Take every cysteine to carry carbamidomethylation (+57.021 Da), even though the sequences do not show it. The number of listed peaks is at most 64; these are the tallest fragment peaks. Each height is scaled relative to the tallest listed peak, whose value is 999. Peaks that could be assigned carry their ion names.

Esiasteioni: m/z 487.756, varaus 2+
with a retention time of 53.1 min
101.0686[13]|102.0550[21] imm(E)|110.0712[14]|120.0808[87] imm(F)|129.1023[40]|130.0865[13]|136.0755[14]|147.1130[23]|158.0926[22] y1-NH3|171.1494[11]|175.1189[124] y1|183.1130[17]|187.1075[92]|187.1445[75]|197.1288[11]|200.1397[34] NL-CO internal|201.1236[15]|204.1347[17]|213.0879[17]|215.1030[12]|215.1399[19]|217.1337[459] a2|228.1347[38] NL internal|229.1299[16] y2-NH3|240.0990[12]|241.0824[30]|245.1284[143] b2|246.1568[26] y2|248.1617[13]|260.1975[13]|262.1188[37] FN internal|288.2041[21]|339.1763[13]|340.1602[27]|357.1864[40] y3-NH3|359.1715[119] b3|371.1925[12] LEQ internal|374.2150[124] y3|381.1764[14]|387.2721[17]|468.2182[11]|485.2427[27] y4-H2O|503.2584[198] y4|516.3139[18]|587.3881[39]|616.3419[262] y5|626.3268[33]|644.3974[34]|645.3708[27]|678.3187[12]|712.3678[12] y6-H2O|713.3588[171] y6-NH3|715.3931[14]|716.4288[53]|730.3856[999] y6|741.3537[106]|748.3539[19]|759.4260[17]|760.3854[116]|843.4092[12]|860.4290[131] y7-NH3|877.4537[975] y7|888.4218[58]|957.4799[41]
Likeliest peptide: PFNLEQAR (firm)
PTMs: none; Formula: C43H67N13O13; Matched intensity: 78%; Backbone bonds with an ion: 7 of 7; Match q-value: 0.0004; Observed mass: 973.497 Da

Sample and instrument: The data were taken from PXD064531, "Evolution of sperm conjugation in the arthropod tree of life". Experimental condition: organism: Cuerna striata; material: spermatostyles (pooled from several males); extract: SDS-PAGE gel slice, in-gel tryptic digest; fraction: gel slice 3. The protease used was trypsin. Measured on Orbitrap Fusion Lumos.